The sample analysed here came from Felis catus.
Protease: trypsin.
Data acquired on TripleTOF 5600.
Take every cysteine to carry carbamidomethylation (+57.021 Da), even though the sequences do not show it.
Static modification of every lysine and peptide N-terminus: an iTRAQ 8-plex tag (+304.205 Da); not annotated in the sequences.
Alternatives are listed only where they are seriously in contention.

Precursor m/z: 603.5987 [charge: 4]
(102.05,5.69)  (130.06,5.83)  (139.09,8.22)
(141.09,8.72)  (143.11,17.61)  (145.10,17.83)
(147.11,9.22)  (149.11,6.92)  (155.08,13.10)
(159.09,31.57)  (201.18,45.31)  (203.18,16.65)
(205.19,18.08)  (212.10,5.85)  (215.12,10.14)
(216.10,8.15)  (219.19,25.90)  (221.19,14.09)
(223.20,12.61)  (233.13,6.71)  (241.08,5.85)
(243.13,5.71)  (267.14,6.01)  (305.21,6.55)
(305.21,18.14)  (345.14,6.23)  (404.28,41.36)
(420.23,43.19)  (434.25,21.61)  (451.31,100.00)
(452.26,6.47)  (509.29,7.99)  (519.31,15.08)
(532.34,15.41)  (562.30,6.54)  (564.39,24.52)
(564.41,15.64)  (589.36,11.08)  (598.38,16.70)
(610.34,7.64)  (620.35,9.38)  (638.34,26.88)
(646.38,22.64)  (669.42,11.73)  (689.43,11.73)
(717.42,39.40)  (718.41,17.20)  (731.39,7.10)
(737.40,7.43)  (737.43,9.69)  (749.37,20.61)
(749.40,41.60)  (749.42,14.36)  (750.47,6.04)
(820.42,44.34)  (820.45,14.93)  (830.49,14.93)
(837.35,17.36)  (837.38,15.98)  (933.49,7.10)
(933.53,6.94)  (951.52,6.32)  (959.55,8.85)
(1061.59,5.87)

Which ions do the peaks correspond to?
451.31 y(1) | 598.38 y(2) | 669.42 y(3) | 404.28 b(1) | 532.34 b(2) | 589.36 b(3) | 646.38 b(4) | 717.42 b(5) | 830.49 b(6) | 959.55 b(7) | 750.47 y(4)-H2O | 718.41 y(11)-NH3^2 | 345.14 ESQ internal | 102.05 E immonium

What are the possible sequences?
VQGGALEESQLVAGVAFK
Estimated confidence: 0.99

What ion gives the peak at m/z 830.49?
What appears at m/z 830.49 is b(6), namely the first 6 residues (VQGGAL), charge 1+.

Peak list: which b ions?
b1, b2, b3, b4, b5, b6 and b7.

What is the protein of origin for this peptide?
T-complex protein 1 subunit eta (CCT7, A0ABI7X8I1), residues 200 to 217.

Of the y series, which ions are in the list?
y1, y2 and y3.